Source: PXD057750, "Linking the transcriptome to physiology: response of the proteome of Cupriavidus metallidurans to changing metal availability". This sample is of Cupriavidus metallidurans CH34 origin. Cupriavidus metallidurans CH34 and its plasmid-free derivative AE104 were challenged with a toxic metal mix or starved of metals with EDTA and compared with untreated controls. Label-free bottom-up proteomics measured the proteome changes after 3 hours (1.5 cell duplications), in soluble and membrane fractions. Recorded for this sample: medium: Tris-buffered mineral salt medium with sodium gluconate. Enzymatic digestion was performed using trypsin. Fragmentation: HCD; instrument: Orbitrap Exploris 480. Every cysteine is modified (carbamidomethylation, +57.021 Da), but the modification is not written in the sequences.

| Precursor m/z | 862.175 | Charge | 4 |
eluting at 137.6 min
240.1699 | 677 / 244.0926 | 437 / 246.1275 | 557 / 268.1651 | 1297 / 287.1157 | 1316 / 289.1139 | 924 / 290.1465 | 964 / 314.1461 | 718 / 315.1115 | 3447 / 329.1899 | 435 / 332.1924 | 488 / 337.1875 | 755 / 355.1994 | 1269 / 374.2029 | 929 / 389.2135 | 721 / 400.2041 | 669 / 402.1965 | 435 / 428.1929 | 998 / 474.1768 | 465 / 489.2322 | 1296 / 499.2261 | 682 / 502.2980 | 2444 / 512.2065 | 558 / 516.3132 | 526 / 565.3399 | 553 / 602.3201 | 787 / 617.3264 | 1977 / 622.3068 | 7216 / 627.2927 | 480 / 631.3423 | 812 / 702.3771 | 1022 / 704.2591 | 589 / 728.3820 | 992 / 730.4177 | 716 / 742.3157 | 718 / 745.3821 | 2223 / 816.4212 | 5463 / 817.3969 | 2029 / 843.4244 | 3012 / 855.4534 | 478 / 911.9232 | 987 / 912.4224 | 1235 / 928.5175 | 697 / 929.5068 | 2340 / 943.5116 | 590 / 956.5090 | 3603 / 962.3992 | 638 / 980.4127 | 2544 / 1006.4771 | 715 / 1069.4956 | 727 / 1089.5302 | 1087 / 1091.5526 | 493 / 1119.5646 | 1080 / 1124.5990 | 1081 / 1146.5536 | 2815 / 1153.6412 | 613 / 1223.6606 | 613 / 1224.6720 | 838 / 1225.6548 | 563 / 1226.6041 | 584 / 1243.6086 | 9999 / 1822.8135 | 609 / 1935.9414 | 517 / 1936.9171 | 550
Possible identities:
- AGGQCTELYPEKPIYDIPAVPGCLAQDLVDR (0.99)
Modified residues: only the fixed ones | Elemental formula: C151H237N39O49S2 | From protein: Ferredoxin--NADP reductase 1 (Rmet_1063, Q1LPH7) | Taxon: Cupriavidus metallidurans | Precursor neutral mass: 3444.671 Da | Order not fixed by the main ion series: A1-Q4, T6-E7, L8-Y9, P10-D16, I17-V20, D30-R31
Peak annotations: y11 (1243.6086), y11^2 (622.3068), y7 (816.4212), int. PGC (315.1115), y10 (1146.5536), b9 (980.4127), y4 (502.2980), y8 (929.5068), y6 (745.3821), y5 (617.3264), int. PAV (268.1651), int. PIYD (489.2322), int. PEK (355.1994), b16^2+i (912.4224), y9 (1089.5302), int. PGCL (428.1929), b16^2 (911.9232), y2 (290.1465), int. PIYDI (602.3201), int. PEK-H2O (337.1875), y3 (389.2135), b4 (314.1461), y7-NH3^2 (400.2041), b9-H2O (962.3992), b16 (1822.8135), b7 (704.2591), int. PGCLAQ (627.2927), b5 (474.1768), int. QD (244.0926)